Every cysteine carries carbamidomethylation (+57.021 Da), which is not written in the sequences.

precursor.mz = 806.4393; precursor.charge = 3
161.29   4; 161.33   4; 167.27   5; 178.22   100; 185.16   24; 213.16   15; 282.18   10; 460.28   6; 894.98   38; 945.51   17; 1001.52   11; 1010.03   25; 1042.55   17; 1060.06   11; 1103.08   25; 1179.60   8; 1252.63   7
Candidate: VLSVETPLSIQAHPNK(gg)ELAEK [0.90]
Modifications: a diglycine remnant of ubiquitin on K16
Calculated monoisotopic mass: 2416.2962 Da
Mass error: -0.0 ppm
Backbone bonds with an ion: 6 of 20
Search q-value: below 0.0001
Organism: Homo sapiens
Neutral mass: 2416.296 Da
Residues the ladder does not order: V1-L2, S3-V4, E5-T6, P7-A12, N15-K21
What each peak is:
894.98  y15^2+
1103.08  y19^2+
1010.03  y17^2+
185.16  a2
945.51  y7
1042.55  y8
213.16  b2
1001.52  y17-NH3^2+
282.18  b3-H2O
1179.60  y9

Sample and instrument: Sample: Homo sapiens. The digest was prepared with trypsin. The instrument in this experiment was Orbitrap Fusion Lumos; ions were fragmented by HCD.